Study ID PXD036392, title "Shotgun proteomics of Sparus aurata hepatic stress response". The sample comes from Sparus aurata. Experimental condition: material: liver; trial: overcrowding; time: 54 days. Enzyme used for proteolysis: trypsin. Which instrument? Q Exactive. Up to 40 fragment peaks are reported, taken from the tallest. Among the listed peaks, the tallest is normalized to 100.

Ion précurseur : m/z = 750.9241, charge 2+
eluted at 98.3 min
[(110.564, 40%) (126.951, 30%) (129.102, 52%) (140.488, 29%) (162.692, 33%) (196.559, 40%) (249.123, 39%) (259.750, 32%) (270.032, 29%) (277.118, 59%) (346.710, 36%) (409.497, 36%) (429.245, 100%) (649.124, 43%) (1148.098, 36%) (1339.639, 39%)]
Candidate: EFVDLLNLKPGQK
Confidence: 0.60
Observed mass: 1499.834 Da
Annotation:
429.245: y4
277.118: b2
129.102: y1-H2O
249.123: a2